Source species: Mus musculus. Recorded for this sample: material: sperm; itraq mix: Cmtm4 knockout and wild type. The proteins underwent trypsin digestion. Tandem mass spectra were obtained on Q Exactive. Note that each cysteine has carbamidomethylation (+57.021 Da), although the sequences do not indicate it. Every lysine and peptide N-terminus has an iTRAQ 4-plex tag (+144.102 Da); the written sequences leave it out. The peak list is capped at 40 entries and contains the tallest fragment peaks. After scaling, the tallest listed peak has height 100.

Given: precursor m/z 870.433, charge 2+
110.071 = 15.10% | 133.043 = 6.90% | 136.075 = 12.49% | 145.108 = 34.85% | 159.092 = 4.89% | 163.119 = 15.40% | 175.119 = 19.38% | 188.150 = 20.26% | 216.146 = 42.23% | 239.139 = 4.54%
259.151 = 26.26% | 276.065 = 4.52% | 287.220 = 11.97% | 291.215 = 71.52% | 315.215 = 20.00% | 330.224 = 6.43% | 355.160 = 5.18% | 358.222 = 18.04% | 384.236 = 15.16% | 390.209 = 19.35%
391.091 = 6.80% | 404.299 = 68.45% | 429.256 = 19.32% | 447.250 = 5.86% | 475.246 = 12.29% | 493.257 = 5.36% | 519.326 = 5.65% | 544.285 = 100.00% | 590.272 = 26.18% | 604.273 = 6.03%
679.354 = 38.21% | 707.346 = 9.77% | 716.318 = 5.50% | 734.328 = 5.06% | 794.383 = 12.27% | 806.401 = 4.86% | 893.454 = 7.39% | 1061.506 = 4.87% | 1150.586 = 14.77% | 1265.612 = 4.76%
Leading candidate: AVCN[Deamidated]GSLVDCDLK
ID confidence: 99%
Runners-up: none close
Modified residues: deamidation on N4
Calculated mass: 1738.8473 Da
Share of listed intensity explained: 58%
Bond coverage: 11 of 12
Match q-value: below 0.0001
Protein: Inactive ribonuclease-like protein 10 (Rnase10, E9QPU5)
Protein positions: 181-193
Protein's organism: Mus musculus
Measured neutral mass: 1738.851 Da
Residues the ladder does not order: G5-S6
Peak annotations: 133.04 [Imm-C(cam)], 145.11 [tag ion], 188.15 [a1], 216.15 [b1], 276.07 [internal CN[Deamidated]], 287.22 [a2], 291.22 [y1], 315.22 [b2], 391.09 [internal DCD], 404.30 [y2], 447.25 [a3], 475.25 [b3], 519.33 [y3], 590.27 [b4], 679.35 [y4], 716.32 [b6-H2O], 734.33 [b6], 794.38 [y5], 893.45 [y6], 1061.51 [b9], 1150.59 [y9], 1265.61 [y10]